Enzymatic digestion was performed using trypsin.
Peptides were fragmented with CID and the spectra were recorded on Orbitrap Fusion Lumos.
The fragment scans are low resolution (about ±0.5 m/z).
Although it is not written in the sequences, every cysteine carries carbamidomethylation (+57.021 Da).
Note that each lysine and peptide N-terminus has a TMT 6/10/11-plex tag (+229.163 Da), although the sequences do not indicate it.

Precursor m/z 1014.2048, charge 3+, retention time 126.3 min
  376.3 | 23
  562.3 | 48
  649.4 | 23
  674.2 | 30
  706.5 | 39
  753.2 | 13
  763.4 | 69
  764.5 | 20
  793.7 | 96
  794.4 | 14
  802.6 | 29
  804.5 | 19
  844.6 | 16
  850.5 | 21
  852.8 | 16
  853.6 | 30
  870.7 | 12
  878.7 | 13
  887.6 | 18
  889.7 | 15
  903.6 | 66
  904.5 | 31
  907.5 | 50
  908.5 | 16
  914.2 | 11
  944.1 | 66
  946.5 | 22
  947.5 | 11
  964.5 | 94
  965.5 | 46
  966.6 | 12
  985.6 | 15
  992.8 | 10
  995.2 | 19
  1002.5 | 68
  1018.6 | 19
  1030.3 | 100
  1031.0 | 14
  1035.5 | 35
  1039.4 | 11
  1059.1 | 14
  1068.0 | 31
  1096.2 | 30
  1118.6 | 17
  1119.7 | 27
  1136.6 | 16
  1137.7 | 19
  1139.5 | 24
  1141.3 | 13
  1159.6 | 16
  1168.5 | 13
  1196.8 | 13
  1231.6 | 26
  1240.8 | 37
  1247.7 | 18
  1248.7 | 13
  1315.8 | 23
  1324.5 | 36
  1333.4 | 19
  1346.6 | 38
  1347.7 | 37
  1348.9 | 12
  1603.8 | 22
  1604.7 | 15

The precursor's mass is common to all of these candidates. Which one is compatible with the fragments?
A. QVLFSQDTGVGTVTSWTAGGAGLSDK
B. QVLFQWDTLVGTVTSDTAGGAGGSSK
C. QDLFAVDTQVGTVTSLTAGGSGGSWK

QDLFAVDTQVGTVTSLTAGGSGGSWK, listed as C. Matched b and y ions per candidate: 3 for A, 5 for B and 18 for C.

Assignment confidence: confident, 99%
Assignments:
y1: 376.3
y2: 562.3
y3: 649.4
y4: 706.5
y5: 763.4
y6: 850.5
y7: 907.5
y8: 964.5
y9: 1035.5
y10: 1136.6
b5: 804.5
b6: 903.6
b7: 1018.6
b9: 1247.7
b10: 1346.6
b13: 1603.8
b13(2+): 802.6
b18(2+): 1039.4
b19(2+): 1068.0
b20(2+): 1096.2
b21(2+): 1139.5
b22(2+): 1168.5
b23(2+): 1196.8
y8-H2O: 946.5
b13-H2O(2+): 793.7
b15-H2O(2+): 887.6
b16-H2O(2+): 944.1
b18-H2O(2+): 1030.3
b25(2+) or y25-H2O(2+): 1333.4
y5 13C: 764.5
b6 13C: 904.5
y7 13C: 908.5
y8-H2O 13C: 947.5
y8 13C: 965.5
b9 13C: 1248.7
b10 13C: 1347.7
b13 13C: 1604.7